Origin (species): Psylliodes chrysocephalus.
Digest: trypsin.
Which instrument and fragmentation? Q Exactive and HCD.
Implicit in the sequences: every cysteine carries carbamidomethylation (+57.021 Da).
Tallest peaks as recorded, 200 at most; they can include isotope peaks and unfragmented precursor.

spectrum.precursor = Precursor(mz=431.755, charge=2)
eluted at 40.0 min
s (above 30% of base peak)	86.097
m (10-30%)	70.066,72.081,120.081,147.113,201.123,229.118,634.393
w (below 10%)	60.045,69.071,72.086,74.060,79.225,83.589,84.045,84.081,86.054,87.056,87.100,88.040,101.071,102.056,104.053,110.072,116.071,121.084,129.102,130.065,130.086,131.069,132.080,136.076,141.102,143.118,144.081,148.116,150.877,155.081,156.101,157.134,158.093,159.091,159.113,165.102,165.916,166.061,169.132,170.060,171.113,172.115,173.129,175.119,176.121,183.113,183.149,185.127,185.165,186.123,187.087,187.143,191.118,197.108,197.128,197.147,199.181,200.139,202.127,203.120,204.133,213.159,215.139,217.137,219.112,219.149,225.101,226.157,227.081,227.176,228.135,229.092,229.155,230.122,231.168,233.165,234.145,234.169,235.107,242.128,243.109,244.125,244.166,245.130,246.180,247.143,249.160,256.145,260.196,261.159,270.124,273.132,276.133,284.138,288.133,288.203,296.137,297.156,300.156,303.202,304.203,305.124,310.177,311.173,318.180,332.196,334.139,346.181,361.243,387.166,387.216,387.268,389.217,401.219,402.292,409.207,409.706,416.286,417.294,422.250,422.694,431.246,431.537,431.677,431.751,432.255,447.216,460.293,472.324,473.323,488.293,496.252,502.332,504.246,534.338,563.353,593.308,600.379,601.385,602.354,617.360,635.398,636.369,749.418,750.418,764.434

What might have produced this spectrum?
#1 LDAFLGVK | very strong, 99%

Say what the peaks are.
{"72.081": "V immonium", "84.081": "K-NH3 immonium", "86.097": "L/I immonium", "87.100": "L/I immonium iso1", "88.040": "D immonium", "120.081": "F immonium", "121.084": "F immonium iso1", "129.102": "y1-H2O", "130.086": "y1-NH3", "143.118": "int(LG-CO)", "147.113": "y1", "148.116": "y1 iso1", "171.113": "int(LG)", "172.115": "int(LG) iso1", "191.118": "int(AF-CO)", "201.123": "a2", "202.127": "a2 iso1", "219.112": "int(AF)", "229.118": "b2", "229.155": "y2-NH3", "230.122": "b2 iso1", "233.165": "int(FL-CO)", "234.169": "int(FL-CO) iso1", "246.180": "y2", "261.159": "int(FL)", "300.156": "b3", "303.202": "y3", "304.203": "y3 iso1", "318.180": "int(FLG)", "332.196": "int(AFL)", "334.139": "int(DAF)", "389.217": "int(AFLG)", "416.286": "y4", "431.751": "prec^2+", "563.353": "y5", "617.360": "y6-NH3", "634.393": "y6", "635.398": "y6 iso1", "749.418": "y7", "750.418": "y7 iso1"}

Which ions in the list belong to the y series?
y1, y2, y3, y4, y5, y6 and y7.

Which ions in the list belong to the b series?
b2 and b3.

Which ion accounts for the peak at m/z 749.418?
m/z 749.418, ion y7, the last 7 residues (DAFLGVK), charge 1+.